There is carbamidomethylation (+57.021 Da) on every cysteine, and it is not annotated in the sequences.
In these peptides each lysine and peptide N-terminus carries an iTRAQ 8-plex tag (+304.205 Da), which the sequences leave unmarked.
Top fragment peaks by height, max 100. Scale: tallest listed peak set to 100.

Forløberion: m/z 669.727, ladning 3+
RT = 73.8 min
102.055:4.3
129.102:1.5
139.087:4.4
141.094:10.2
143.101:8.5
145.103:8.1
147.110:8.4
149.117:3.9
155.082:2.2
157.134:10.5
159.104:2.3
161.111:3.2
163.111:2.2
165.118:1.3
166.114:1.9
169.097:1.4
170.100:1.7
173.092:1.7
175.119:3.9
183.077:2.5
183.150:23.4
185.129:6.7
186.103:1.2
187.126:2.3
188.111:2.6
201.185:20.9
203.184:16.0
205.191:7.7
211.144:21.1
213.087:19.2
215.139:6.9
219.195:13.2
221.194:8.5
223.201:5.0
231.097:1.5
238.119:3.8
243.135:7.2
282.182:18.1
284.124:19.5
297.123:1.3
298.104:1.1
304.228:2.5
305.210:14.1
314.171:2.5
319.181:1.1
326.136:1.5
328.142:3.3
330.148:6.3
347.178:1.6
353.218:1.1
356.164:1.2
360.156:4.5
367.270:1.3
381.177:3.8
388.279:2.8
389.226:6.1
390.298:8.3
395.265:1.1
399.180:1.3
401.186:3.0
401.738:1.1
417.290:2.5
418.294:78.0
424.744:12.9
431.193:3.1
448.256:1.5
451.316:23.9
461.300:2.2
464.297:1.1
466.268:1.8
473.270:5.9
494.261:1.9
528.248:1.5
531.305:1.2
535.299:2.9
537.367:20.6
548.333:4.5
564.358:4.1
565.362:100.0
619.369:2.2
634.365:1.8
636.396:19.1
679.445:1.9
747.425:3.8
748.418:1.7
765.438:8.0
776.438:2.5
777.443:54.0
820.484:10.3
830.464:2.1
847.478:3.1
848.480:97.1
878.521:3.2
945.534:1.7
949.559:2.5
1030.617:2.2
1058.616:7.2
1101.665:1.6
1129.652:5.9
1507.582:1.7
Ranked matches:
1. LFPDAPLALEANK (0.99)
Mods: only the fixed ones | Chemical formula: C79[13C]14H151N21[15N]2O25 | Theoretical neutral mass: 2006.1662 Da | Matched intensity: 73% | Cleavages seen: 10 of 12 | Observed mass: 2006.159 Da | Residues whose order the peaks leave open: P3-D4, A11-N12
Matched peaks: 102.06 is imm E, 157.13 is internal-LA-CO, 169.10 is internal-AP, 183.15 is internal-PL-CO, 185.13 is internal-LA, 211.14 is internal-PL, 213.09 is internal-PD, 215.14 is internal-LE-CO, 243.14 is internal-LE, 282.18 is internal-APL, 284.12 is internal-PDA, 305.21 is whole tag, 314.17 is internal-ALE, 353.22 is internal-APLA, 360.16 is internal-FPD, 381.18 is internal-PDAP, 390.30 is a1, 395.27 is internal-PLAL, 418.29 is b1, 431.19 is internal-FPDA, 451.32 is y1, 494.26 is internal-PDAPL, 537.37 is a2, 548.33 is y2-NH3, 565.36 is b2, 619.37 is y3-NH3, 636.40 is y3, 747.43 is y4-H2O, 748.42 is y4-NH3, 765.44 is y4, 777.44 is b4, 820.48 is a5, 830.46 is b5-H2O, 848.48 is b5, 878.52 is y5, 945.53 is b6, 949.56 is y6, 1030.62 is a7, 1058.62 is b7, 1101.67 is a8, 1129.65 is b8

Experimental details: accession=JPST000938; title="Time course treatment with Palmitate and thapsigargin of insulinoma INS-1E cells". The sample analysed here came from Rattus rattus. Recorded for this sample: material: INS-1E insulinoma cells; strain: INS-1E. The proteins had been digested by trypsin. Acquisition details: instrument LTQ Orbitrap Velos, fragmentation HCD.